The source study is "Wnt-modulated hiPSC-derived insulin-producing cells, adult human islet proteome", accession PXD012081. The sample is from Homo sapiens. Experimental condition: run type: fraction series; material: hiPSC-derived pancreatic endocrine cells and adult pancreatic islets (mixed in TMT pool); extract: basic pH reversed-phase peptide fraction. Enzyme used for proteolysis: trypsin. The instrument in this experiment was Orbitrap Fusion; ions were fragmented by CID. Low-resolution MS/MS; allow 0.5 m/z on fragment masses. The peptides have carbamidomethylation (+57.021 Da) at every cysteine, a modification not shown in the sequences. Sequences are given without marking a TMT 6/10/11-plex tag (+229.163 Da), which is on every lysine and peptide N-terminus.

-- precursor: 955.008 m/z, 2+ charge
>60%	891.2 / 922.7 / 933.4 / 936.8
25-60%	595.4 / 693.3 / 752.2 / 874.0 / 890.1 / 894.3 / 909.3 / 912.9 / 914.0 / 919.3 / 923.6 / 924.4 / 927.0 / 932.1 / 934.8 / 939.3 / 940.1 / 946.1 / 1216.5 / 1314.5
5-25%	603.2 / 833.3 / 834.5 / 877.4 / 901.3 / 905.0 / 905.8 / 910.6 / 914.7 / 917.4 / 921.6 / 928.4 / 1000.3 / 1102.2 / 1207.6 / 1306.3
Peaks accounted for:
603.2: y3
1216.5: y9
693.3: b4
909.3: b6
1207.6: b9
752.2: a5
946.1: precursor-H2O++
Rank 1: STCDSENLAVINK (good)
Modified residues: only the fixed ones
Elemental formula: C74[13C]8H139N19[15N]2O28S
Calculated monoisotopic mass: 1908.0028 Da
Cleavages seen: 4 of 12
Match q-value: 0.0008
Protein match: Transcriptional repressor NF-X1 (NFX1, Q12986)
Location: 293-305
Species: Homo sapiens